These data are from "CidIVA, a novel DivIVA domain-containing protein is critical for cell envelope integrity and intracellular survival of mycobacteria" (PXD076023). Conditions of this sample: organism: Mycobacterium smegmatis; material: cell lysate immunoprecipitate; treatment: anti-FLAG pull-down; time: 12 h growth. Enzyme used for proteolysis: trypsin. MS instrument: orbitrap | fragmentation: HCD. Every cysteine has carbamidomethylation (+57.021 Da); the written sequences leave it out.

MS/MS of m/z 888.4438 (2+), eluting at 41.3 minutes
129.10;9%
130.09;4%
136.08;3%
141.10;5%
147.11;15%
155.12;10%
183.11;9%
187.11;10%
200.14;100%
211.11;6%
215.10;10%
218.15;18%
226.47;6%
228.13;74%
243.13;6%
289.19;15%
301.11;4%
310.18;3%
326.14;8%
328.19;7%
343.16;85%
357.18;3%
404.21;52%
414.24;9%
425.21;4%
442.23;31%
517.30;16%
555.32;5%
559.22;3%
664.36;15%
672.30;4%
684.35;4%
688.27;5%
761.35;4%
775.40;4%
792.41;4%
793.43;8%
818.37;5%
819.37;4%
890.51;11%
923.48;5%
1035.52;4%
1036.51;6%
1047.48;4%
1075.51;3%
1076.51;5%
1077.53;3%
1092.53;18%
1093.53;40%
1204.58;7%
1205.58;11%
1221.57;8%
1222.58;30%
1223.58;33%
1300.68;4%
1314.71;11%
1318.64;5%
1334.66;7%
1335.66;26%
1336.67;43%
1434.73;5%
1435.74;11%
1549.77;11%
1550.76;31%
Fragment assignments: 147.11: y1, 218.15: y2, 793.43: y7, 1036.51: y9, 1093.53: y10, 1222.58: y11, 1335.66: y12, 1434.73: y13, 228.13: b2, 129.10: y1-18, 130.09: y1-17, 1076.51: y10-17, 1204.58: y11-18, 1318.64: y12-17, 211.11: b2-17, 200.14: a2, 1223.58: y11 13C
Best hit: NINVLEGNEQFVNSAK
Probability correct: 99%
Molecular formula: C76H122N22O27
Share of listed intensity explained: 42%
Cleavages seen: 9 of 15
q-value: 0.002
Termini: one end was not made by the enzyme